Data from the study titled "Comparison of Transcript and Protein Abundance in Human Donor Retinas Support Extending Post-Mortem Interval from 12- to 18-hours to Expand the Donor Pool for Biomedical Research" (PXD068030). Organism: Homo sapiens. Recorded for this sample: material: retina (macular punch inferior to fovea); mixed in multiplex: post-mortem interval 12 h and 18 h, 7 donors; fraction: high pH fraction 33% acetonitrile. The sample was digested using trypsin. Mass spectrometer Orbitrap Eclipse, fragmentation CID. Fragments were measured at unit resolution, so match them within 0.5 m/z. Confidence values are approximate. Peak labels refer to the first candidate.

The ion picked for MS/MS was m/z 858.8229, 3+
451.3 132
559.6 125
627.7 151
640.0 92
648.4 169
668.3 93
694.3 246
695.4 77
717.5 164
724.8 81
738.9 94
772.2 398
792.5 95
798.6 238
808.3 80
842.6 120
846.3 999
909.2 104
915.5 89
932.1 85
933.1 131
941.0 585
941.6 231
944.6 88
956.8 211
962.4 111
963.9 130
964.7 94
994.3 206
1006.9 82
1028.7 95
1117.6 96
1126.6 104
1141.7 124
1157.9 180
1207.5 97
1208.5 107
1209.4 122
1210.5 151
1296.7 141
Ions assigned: 640.0 b9^2 or y8-H2O^2, 648.4 b3, 668.3 b10^2, 694.3 y5, 695.4 y5 13C, 717.5 y9^2, 724.8 b11^2, 798.6 b16^3, 915.5 b6, 932.1 b12-H2O^2, 941.0 b12^2, 1028.7 y15^2 or b7, 1126.6 y6, 1141.7 b8, 1296.7 y8
Peptide matches:
1) (tmtpro)-DVEPGILLHGLK(tmtpro)PWTQY 99%
Mods: a TMTpro tag on the N-terminus and a TMTpro tag on K12; Theoretical neutral mass: 2573.4503 Da; Residues the ladder does not order: D1-E3, P4-I6, P13-Q16